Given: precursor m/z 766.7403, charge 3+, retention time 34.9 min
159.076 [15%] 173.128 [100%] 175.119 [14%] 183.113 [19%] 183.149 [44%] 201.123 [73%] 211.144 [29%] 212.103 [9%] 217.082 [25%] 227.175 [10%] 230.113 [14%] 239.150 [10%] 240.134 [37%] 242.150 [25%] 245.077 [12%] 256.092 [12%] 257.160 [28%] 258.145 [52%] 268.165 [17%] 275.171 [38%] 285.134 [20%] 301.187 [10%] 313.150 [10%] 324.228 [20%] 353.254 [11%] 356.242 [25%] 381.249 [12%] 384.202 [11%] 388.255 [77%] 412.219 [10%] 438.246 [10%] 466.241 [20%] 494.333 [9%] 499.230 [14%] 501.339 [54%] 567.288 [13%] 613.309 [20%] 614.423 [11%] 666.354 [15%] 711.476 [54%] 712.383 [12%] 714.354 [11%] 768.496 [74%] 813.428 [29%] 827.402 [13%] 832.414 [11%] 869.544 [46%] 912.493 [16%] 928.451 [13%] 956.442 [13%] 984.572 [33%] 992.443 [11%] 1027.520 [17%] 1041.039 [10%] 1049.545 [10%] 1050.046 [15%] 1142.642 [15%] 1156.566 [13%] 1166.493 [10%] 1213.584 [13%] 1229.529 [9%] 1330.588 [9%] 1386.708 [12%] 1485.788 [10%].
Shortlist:
- VTGATVHFVDEGTDTGPIILQK [99%]
Elemental formula: C102H164N26O34
Monoisotopic mass: 2297.1903 Da
Mass error: +3.8 ppm
Bonds covered: 16 of 21
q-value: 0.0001
Protein match: Phosphoribosylglycinamide formyltransferase (purN, C7G6J7)
Stretches of unproven order: V1-T2, A4-H7, Q21-K22
Ion assignments:
159.076 [15%](TG internal) 173.128 [100%](a2) 175.119 [14%](none) 183.113 [19%](b2-H2O) 183.149 [44%](PI-CO internal) 201.123 [73%](b2) 211.144 [29%](PI internal) 212.103 [9%](TGA-H2O internal) 217.082 [25%](TD internal) 227.175 [10%](II internal) 230.113 [14%](TGA internal) 239.150 [10%](none) 240.134 [37%](b3-H2O) 242.150 [25%](LQ internal) 245.077 [12%](DE internal) 256.092 [12%](none) 257.160 [28%](y2-H2O) 258.145 [52%](b3) 268.165 [17%](GPI internal) 275.171 [38%](y2) 285.134 [20%](HF internal) 301.187 [10%](none) 313.150 [10%](none) 324.228 [20%](PII internal) 353.254 [11%](none) 356.242 [25%](y6++) 381.249 [12%](GPII internal) 384.202 [11%](VHF internal) 388.255 [77%](y3) 412.219 [10%](b5-H2O) 438.246 [10%](none) 466.241 [20%](none) 494.333 [9%](none) 499.230 [14%](HFVD internal) 501.339 [54%](y4) 567.288 [13%](none) 613.309 [20%](none) 614.423 [11%](y5) 666.354 [15%](b7) 711.476 [54%](y6) 712.383 [12%](none) 714.354 [11%](none) 768.496 [74%](y7) 813.428 [29%](b8) 827.402 [13%](none) 832.414 [11%](none) 869.544 [46%](y8) 912.493 [16%](b9) 928.451 [13%](none) 956.442 [13%](none) 984.572 [33%](y9) 992.443 [11%](none) 1027.520 [17%](b10) 1041.039 [10%](y20-NH3++) 1049.545 [10%](y20++) 1050.046 [15%](y20++ isotope) 1142.642 [15%](y11) 1156.566 [13%](b11) 1166.493 [10%](none) 1213.584 [13%](b12) 1229.529 [9%](none) 1330.588 [9%](none) 1386.708 [12%](y13) 1485.788 [10%](y14).

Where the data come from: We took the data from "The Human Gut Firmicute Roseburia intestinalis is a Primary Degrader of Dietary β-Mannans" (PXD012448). The biological material was derived from Roseburia intestinalis L1-82. Sample details: strain: L1-82; genome: PRJNA30005; medium: YCFA with 0.5% glucose; time: mid-exponential phase. Peptides were produced with trypsin as the protease. Fragmentation by HCD; spectra measured on Q Exactive.